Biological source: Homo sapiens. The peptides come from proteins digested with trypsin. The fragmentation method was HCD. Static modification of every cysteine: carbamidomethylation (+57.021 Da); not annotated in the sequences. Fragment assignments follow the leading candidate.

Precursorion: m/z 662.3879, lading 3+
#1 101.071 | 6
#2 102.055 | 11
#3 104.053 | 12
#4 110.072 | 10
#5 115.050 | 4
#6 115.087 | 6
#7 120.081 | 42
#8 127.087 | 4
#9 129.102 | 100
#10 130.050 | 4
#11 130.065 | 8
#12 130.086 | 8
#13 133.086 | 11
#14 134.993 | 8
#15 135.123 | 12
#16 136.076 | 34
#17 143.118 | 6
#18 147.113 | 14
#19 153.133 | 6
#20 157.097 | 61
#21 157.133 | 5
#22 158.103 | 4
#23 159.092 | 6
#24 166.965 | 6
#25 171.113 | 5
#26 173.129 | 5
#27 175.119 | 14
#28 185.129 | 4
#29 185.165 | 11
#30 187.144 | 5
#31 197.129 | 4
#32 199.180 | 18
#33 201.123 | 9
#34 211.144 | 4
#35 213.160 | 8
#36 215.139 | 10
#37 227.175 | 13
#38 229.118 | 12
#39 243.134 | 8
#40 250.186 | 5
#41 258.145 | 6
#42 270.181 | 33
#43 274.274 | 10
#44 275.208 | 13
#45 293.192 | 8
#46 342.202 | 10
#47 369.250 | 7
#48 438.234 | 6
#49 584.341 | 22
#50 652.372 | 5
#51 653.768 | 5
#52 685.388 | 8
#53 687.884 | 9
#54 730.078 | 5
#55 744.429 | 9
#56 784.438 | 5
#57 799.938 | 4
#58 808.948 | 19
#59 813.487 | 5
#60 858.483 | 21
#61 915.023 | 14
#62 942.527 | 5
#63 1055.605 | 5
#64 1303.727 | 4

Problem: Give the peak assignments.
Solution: 129.102 (a1) | 157.097 (b1) | 120.081 (imm. F) | 270.181 (b2) | 584.341 (y5) | 858.483 (y15^2) | 808.948 (y14^2) | 147.113 (y1) | 915.023 (y16^2) | 275.208 (y2) | 229.118 (internal VE) | 185.165 (internal LV-28) | 102.055 (imm. E) | 342.202 (internal LVE) | 215.139 (internal EL-28) | 201.123 (internal VE-28) | 744.429 (y13^2) | 687.884 (y12^2) | 130.086 (y1-17) | 213.160 (internal LV) | 685.388 (y6) | 243.134 (internal EL) | 369.250 (b3) | 438.234 (internal PPDK) | 258.145 (internal EK) | 652.372 (y11^2) | 157.133 (internal LA-28) | 813.487 (y7) | 1055.605 (y9) | 942.527 (y8) | 185.129 (internal LA) | 799.938 (y14-18^2) | 1303.727 (y11) | 158.103 (b1 iso1)

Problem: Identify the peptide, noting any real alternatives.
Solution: [Carbamyl]-ILVELATFLEKTPPDKK 0.90

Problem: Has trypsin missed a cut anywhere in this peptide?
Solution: Cleavage was missed after K11 and K16, for a total of 2.

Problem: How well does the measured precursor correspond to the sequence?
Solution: The theoretical m/z is 662.3821, which gives an error of +8.8 ppm.

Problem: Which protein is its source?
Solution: Myoferlin (MYOF, Q9NZM1), residues 537 to 553.

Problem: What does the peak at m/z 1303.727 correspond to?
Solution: What appears at m/z 1303.727 is y11, namely the last 11 residues (TFLEKTPPDKK), charge 1+.